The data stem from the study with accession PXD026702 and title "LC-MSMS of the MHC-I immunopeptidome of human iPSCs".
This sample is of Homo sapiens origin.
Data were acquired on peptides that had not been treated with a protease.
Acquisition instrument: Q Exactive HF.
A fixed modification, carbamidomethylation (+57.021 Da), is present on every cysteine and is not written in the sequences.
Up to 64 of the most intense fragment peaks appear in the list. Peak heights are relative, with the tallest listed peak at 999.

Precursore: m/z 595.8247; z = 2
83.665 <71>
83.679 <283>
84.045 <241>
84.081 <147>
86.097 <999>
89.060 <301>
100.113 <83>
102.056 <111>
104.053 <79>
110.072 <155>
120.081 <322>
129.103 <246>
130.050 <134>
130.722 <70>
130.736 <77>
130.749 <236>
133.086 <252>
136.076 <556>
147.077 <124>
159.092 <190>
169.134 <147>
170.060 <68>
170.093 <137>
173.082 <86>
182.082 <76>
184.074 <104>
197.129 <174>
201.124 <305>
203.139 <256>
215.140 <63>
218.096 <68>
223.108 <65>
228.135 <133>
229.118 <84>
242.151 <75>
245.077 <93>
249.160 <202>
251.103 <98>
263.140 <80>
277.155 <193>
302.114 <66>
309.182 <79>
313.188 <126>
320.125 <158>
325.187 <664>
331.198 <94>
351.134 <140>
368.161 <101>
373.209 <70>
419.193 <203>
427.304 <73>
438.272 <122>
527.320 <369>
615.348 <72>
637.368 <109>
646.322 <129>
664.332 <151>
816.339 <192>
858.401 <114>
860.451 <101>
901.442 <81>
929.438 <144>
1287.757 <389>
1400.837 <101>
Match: YSSVVQPVQLA
How sure: strong, 90%
Also possible: none
Chemical formula: C54H87N13O17
Monoisotopic mass: 1189.6343 Da
Precursor mass error: +0.5 ppm
Intensity explained: 40%
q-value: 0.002
Source protein: Calcium homeostasis endoplasmic reticulum protein (CHERP, Q8IWX8)
Neutral mass: 1189.635 Da
Labelled peaks:
83.665 <71> <?>
83.679 <283> <?>
84.045 <241> <Imm-Q-NH3>
84.081 <147> <?>
86.097 <999> <Imm-L/I>
89.060 <301> <?>
100.113 <83> <?>
102.056 <111> <?>
104.053 <79> <?>
110.072 <155> <?>
120.081 <322> <?>
129.103 <246> <?>
130.050 <134> <?>
130.722 <70> <?>
130.736 <77> <?>
130.749 <236> <?>
133.086 <252> <?>
136.076 <556> <Imm-Y>
147.077 <124> <?>
159.092 <190> <?>
169.134 <147> <?>
170.060 <68> <?>
170.093 <137> <?>
173.082 <86> <?>
182.082 <76> <?>
184.074 <104> <?>
197.129 <174> <?>
201.124 <305> <?>
203.139 <256> <y2>
215.140 <63> <?>
218.096 <68> <?>
223.108 <65> <a2>
228.135 <133> <?>
229.118 <84> <?>
242.151 <75> <?>
245.077 <93> <?>
249.160 <202> <?>
251.103 <98> <b2>
263.140 <80> <?>
277.155 <193> <?>
302.114 <66> <?>
309.182 <79> <?>
313.188 <126> <y3-H2O>
320.125 <158> <b3-H2O>
325.187 <664> <internal VQP>
331.198 <94> <y3>
351.134 <140> <?>
368.161 <101> <?>
373.209 <70> <internal SSVV>
419.193 <203> <b4-H2O>
427.304 <73> <?>
438.272 <122> <internal PVQL>
527.320 <369> <y5>
615.348 <72> <?>
637.368 <109> <?>
646.322 <129> <b6-H2O>
664.332 <151> <b6>
816.339 <192> <?>
858.401 <114> <?>
860.451 <101> <b8>
901.442 <81> <?>
929.438 <144> <?>
1287.757 <389> <?>
1400.837 <101> <?>